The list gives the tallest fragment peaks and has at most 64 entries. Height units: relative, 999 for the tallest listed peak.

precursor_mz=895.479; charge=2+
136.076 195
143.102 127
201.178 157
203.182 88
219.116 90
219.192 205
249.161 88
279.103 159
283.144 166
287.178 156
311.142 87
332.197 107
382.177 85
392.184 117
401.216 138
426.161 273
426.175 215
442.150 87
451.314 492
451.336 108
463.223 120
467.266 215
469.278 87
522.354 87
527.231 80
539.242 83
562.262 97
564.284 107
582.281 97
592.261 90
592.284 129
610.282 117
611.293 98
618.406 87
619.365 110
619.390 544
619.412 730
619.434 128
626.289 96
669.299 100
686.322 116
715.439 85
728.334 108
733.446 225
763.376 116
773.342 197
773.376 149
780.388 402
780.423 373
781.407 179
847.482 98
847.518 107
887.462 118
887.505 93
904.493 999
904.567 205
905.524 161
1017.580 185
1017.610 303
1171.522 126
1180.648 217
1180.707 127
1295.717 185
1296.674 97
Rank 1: LAFYDYIGNNPAK(itraq8) - 0.99
Mods: an iTRAQ 8-plex tag on K13
Elemental formula: C77[13C]7H124N19[15N]O23
Monoisotopic mass: 1788.9353 Da
Bonds covered: 9 of 12
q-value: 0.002
Neutral mass: 1788.943 Da
Marked peaks: y1 = 451.31, y2 = 522.35, y3 = 619.41, y4 = 733.45, y5 = 847.48, y6 = 904.49, y7 = 1017.61, y8 = 1180.65, b3 = 332.20, b5 = 610.28, b6 = 773.34, b10 = 1171.52, y4-H2O = 715.44, y6-NH3 = 887.51, b5-H2O = 592.28, int(FYD) = 426.16, imm Y = 136.08

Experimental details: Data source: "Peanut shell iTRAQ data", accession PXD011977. The sample originates from Arachis hypogaea. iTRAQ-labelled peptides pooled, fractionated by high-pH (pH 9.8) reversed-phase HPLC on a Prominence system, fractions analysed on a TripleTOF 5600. Conditions of this sample: run type: fraction series; material: shell; extract: high-pH reversed-phase peptide fraction; itraq channels: mixed treatment conditions. Protein cleavage by trypsin. The peptides were measured on TripleTOF 5600.